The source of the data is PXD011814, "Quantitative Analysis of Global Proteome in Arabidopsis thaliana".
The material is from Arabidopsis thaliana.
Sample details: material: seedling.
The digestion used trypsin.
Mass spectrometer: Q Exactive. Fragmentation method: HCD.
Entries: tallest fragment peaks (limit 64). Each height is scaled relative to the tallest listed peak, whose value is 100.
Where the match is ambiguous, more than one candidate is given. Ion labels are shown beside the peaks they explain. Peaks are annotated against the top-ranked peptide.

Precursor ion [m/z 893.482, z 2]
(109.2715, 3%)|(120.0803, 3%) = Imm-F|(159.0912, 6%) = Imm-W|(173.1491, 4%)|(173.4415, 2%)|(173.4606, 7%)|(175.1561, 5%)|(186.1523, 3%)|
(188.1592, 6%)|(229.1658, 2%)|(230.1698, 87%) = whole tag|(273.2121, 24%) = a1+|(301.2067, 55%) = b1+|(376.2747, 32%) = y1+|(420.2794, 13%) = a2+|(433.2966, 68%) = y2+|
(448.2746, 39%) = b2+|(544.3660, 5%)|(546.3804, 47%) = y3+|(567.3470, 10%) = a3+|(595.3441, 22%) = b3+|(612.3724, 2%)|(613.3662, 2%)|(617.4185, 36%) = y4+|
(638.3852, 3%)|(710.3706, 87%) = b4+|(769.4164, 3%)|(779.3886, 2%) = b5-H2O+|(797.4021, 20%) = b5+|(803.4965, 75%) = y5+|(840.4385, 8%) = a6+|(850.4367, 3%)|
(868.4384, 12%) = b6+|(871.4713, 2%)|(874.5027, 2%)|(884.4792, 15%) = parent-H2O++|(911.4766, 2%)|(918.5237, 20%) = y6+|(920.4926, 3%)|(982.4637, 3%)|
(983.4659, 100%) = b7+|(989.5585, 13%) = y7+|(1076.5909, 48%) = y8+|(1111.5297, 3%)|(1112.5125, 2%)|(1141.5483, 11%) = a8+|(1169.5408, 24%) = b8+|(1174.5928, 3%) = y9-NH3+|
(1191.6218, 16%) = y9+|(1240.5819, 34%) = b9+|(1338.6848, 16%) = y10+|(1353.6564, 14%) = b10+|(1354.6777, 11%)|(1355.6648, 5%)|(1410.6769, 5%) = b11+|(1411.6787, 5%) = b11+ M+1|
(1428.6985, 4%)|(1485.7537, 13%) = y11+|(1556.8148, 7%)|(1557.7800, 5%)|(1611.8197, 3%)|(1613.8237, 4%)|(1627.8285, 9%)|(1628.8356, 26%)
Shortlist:
* (tmt)-AFFDSADWALGK(tmt) (confidence 0.99)
Molecular formula: C79[13C]8H126N16[15N]2O22
Calculated mass: 1784.9503 Da
Share of listed intensity explained: 87%
Cleavages seen: 11 of 11
Neutral mass: 1784.949 Da
Order not fixed by the main ion series: none